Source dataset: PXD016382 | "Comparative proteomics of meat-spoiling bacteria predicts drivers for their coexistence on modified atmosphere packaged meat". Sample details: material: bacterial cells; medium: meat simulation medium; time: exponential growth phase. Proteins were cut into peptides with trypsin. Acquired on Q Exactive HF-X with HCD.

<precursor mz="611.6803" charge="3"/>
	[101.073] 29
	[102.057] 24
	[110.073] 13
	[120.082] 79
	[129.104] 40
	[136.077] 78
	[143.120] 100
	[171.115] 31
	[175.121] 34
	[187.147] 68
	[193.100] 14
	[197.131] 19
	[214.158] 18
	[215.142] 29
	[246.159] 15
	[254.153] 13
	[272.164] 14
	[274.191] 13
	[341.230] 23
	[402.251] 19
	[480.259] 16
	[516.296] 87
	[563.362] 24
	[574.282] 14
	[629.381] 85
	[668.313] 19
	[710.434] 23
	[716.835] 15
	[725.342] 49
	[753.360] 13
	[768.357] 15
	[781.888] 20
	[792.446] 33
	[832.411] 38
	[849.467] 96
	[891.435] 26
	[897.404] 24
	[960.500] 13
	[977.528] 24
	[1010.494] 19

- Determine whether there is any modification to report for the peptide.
  No, none to report.

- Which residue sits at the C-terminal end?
  Arginine (R).

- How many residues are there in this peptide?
  15 residues.

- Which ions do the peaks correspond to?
  175.121	y(1)
274.191	y(2)
402.251	y(3)
516.296	y(4)
629.381	y(5)
792.446	y(6)
849.467	y(7)
977.528	y(8)
960.500	y(8)-17
563.362	b(5)-17
710.434	b(6)-17
101.073	a(1)
214.158	a(2)
102.057	immonium E
120.082	immonium F
136.077	immonium Y

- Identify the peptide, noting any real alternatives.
  QLKPLFEQGYLNQVR, almost certain
Probably co-isolated: GITINTSHIEYETEAR [z=3] - b(2) 171.115, y(2) 246.159, b(3) 272.164, y(6) 768.357, y(7) 897.404, y(8) 1010.494